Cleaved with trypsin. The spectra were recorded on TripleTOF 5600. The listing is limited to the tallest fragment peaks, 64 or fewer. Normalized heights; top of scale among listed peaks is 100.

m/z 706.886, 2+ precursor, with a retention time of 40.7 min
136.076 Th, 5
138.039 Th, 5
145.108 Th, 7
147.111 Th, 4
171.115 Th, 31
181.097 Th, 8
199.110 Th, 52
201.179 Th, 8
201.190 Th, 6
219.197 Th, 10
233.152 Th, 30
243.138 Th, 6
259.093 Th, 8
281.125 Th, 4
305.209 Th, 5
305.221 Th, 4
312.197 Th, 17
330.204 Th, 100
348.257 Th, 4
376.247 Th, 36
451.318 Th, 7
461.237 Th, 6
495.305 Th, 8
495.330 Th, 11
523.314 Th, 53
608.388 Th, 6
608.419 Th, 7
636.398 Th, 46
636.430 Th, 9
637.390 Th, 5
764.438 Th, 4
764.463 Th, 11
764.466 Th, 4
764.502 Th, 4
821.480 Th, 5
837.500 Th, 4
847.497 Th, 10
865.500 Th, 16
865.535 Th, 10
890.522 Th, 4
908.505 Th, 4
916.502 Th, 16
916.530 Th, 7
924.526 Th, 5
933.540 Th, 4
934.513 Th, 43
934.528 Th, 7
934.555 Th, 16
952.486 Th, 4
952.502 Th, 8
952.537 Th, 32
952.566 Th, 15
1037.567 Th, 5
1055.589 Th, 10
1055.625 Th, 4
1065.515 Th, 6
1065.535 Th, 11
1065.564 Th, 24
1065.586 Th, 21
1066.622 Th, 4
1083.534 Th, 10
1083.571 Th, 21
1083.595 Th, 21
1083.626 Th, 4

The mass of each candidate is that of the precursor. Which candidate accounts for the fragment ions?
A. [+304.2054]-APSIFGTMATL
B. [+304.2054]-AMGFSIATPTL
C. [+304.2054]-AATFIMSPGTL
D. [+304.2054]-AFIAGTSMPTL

D, that is, [+304.2054]-AFIAGTSMPTL. b and y ion matches: 2 for A, 4 for B, 2 for C and 10 for D.

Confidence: very strong
Explained peaks: 233.152: y2; 305.209: tag ion; 330.204: y3; 348.257: a1; 376.247: b1; 461.237: y4; 495.330: a2; 523.314: b2; 636.398: b3; 764.463: b5; 847.497: b6-H2O; 865.500: b6; 934.528: b7-H2O; 952.537: b7; 1065.564: b8-H2O; 1083.571: b8